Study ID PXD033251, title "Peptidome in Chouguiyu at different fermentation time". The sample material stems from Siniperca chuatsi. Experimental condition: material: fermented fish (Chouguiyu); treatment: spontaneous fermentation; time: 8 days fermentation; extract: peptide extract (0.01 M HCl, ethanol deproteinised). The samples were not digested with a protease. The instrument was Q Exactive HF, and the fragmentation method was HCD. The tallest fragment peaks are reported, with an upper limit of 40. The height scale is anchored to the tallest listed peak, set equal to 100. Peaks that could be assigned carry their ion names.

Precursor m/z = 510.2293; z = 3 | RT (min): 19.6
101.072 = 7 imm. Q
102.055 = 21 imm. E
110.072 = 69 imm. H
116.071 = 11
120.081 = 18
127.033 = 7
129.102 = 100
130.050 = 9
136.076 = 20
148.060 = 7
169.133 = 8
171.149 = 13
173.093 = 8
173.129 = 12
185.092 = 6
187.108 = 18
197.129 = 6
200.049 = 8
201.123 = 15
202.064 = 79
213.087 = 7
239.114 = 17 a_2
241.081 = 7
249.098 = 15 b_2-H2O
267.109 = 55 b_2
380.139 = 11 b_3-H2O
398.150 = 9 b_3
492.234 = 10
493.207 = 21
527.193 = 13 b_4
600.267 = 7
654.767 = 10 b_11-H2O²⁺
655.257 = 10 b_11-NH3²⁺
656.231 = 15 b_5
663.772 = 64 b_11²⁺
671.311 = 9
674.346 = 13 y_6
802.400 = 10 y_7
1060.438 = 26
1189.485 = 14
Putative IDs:
1) HEMEEAQERADIA [99%]
PTMs: none
Monoisotopic mass: 1527.6624 Da
Error: +2.4 ppm
Matched intensity: 43%
Bonds covered: 7 of 12
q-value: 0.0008
Precursor neutral mass: 1527.666 Da